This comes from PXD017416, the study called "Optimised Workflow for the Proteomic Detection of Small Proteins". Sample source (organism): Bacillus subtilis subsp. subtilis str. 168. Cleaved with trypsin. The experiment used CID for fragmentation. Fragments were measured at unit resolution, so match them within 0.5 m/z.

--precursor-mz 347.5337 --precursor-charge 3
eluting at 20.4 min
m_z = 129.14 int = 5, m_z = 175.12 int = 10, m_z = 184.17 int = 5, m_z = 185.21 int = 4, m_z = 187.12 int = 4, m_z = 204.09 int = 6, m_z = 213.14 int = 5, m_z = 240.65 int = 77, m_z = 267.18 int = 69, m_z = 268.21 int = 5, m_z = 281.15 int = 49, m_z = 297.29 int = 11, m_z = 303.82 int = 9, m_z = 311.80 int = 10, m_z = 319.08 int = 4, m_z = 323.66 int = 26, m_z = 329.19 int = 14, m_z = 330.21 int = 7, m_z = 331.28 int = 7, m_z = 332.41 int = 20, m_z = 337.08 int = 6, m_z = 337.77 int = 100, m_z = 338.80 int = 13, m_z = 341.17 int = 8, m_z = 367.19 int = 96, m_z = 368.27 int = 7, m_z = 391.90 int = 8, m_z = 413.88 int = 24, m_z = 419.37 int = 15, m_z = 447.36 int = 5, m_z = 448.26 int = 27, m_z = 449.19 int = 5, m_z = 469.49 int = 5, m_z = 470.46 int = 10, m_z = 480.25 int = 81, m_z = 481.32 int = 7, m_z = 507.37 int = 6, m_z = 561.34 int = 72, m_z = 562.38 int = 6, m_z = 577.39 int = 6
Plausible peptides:
1. GHVPGIIYGK - almost certain, 99%
Mods: none
Theoretical neutral mass: 1039.5815 Da
Precursor mass error: -2.1 ppm
Share of listed intensity explained: 66%
Protein's organism: Bacillus subtilis
Peptide ends: one end was not made by the enzyme
Order taken from the database: G1-G5, G9-K10
Fragment annotation:
129.14	y1-H2O+
184.17	y3++
204.09	y2+
240.65	y4++
281.15	b6++
297.29	y5++
337.77	b7++
367.19	y3+
368.27	y3+ isotope
419.37	b8++
448.26	b5+
449.19	b5+ isotope
480.25	y4+
481.32	y4+ isotope
561.34	b6+
562.38	b6+ isotope